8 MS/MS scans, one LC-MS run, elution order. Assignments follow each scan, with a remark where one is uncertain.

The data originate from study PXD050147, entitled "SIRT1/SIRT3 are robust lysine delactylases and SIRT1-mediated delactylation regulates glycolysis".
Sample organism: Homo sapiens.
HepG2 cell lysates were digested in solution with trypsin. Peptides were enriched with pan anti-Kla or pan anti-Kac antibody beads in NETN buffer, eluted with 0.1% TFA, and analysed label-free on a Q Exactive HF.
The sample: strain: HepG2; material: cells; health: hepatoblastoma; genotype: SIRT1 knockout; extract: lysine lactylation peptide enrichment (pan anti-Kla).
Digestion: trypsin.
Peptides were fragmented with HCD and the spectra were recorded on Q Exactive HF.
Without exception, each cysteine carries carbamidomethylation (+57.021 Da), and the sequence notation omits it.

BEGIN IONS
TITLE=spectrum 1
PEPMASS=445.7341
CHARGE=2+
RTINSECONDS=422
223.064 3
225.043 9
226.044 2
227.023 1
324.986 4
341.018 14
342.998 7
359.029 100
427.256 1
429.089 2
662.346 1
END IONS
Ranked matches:
1. VEEK[Lactyl]ASR - 35%
Precursor neutral mass: 889.454 Da
Assignments:
y5: 662.346

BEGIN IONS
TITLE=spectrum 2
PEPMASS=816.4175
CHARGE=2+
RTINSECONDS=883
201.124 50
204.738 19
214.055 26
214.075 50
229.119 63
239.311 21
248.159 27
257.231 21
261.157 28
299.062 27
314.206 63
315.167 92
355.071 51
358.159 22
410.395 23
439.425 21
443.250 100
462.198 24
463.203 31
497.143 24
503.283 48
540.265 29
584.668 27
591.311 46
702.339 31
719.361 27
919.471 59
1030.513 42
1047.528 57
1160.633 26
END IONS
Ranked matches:
1. VEENIQK[Lactyl]QSQQTK - 90%
Bond coverage: 8 of 12; Source protein: Biorientation of chromosomes in cell division protein 1-like 1 (BOD1L1, Q8NFC6); Precursor neutral mass: 1630.820 Da
Assignments:
b2: 229.119
y7: 919.471
y8: 1047.528
a2: 201.124
y5: 591.311
y8-NH3: 1030.513
y6-NH3: 702.339
y2: 248.159
y6: 719.361
y9: 1160.633
b3: 358.159

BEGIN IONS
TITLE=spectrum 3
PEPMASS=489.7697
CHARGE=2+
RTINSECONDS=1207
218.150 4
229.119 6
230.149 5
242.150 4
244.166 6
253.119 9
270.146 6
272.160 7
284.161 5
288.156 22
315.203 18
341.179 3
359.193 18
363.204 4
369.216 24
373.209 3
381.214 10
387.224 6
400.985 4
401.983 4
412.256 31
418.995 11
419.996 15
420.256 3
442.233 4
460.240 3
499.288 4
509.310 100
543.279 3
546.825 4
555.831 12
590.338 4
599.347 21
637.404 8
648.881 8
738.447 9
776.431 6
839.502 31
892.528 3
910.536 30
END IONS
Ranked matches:
1. TTLQKMGK[Lactyl] - 30%
2. TTLQK[Lactyl]MGK - 5%
Same sequence; the site is what is uncertain.
Precursor neutral mass: 977.525 Da
Assignments for the first candidate:
y6: 776.431

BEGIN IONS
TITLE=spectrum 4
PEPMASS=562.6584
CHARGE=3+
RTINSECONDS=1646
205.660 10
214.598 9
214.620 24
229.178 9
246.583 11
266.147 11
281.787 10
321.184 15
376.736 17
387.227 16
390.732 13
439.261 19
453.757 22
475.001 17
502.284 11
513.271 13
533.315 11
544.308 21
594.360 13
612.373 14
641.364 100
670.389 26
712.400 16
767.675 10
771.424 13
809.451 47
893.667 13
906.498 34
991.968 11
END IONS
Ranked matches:
1. SVK[Lactyl]KPAPPPAPPQATK - 50%
2. SVKK[Lactyl]PAPPPAPPQATK - 20%
Same sequence; the site is what is uncertain.
Precursor neutral mass: 1684.953 Da
Assignments for the first candidate:
y6: 641.364
y8: 809.451
y9: 906.498
y9 2+: 453.757
y5: 544.308
b8 2+: 439.261
b3: 387.227
y7: 712.400
y6 2+: 321.184
b5: 612.373
b7 2+: 390.732
b5-H2O: 594.360
y10 2+: 502.284

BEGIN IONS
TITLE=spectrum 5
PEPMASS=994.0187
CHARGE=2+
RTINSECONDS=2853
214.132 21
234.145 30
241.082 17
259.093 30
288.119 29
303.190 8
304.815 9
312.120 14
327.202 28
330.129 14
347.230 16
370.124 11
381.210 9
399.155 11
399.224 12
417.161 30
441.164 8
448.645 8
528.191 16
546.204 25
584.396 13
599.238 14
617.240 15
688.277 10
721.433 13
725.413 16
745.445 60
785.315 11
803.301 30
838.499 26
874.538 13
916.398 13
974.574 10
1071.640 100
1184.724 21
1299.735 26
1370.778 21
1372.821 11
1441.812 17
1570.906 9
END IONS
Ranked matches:
1. SAEEEAADLPTKPTK[Lactyl]ISK - 70%
Precursor neutral mass: 1986.023 Da
Assignments:
y9: 1071.640
y6: 745.445
b8: 803.301
b4: 417.161
y2: 234.145
internal EE: 259.093
b3: 288.119
internal PTK: 327.202
b5: 546.204
y12: 1370.778
y10: 1184.724
internal EE-H2O: 241.082
b5-H2O: 528.191
y3: 347.230
b6: 617.240
internal AEE: 330.129
internal AEE-H2O: 312.120
internal PTK[Lactyl]: 399.224
b4-H2O: 399.155
b7: 688.277
internal PTK[Lactyl]-H2O: 381.210

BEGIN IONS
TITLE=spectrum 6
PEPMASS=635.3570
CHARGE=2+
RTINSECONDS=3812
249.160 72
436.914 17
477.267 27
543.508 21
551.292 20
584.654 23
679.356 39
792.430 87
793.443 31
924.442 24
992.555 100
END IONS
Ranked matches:
1. YIK[Lactyl]LQNVYR as its M+1 isotope - 90%
Bond coverage: 4 of 8; Source protein: NEDD8-activating enzyme E1 regulatory subunit (NAE1, Q13564); Precursor neutral mass: 1268.699 Da (M+1 peak)
Assignments:
y7: 992.555
y6: 792.430
a2: 249.160
y5: 679.356
b3: 477.267
y4: 551.292

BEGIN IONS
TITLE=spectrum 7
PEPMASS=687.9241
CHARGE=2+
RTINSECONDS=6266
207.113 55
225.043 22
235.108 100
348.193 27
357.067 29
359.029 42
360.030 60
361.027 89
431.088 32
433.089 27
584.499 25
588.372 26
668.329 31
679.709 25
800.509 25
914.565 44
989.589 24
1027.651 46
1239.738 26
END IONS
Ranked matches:
1. AYILNLVK[Lactyl]QIK - 65%
2. AYILNLVKQIK[Lactyl] - 10%
Same sequence; the site is what is uncertain.
Precursor neutral mass: 1373.834 Da
Assignments for the first candidate:
b2: 235.108
a2: 207.113
y8: 1027.651
y7: 914.565
b3: 348.193
y4: 588.372

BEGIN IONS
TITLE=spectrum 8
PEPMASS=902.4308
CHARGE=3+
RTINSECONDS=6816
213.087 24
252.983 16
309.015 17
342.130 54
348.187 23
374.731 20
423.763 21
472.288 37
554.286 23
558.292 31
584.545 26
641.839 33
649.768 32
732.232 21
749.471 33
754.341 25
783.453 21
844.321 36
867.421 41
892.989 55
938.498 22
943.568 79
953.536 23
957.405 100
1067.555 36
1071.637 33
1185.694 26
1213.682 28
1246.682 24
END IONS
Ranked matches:
1. SCHDK[Lactyl]SGIPDEVLQSILDQYSNK - 35%
Precursor neutral mass: 2704.271 Da
Assignments:
b8: 957.405
b5-NH3 2+: 342.130
y7: 867.421
b7: 844.321
b11 2+: 649.768
y6: 754.341
y3: 348.187